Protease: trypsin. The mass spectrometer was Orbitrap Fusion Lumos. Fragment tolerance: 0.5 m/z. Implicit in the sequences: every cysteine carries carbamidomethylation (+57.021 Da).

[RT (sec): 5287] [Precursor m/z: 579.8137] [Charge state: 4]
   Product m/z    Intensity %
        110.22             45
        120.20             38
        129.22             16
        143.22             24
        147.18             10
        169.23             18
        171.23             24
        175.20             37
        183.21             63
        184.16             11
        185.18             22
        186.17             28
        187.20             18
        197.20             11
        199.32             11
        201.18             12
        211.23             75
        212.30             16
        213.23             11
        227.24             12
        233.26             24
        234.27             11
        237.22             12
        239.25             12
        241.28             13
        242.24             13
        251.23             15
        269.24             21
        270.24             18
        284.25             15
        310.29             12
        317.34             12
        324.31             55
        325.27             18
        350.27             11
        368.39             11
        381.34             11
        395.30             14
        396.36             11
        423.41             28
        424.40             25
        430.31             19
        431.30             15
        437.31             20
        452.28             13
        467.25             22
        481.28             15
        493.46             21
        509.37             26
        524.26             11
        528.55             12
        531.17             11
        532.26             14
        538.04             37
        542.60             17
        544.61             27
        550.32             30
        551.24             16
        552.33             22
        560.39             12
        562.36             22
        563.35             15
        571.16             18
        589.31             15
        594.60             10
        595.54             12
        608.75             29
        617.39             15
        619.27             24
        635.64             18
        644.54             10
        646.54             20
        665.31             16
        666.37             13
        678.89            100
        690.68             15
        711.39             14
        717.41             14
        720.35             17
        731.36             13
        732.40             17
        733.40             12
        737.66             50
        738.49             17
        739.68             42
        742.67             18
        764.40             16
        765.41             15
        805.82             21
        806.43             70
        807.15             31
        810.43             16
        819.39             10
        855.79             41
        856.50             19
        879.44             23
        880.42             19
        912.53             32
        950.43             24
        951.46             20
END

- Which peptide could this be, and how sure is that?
  LGIPLLVHGEVTHADVDIFDR (0.99)

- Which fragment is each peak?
  737.66 [y13++]; 110.22 [Imm-H]; 855.79 [y15++]; 120.20 [Imm-F]; 538.04 [y14+++]; 175.20 [y1]; 550.32 [y4]; 950.43 [y8]; 171.23 [b2]; 879.44 [y7]; 437.31 [y3]; 665.31 [y5]; 764.40 [y6]; 284.25 [b3]; 381.34 [b4]; 644.54 [y11++]

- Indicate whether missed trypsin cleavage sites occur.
  No, none.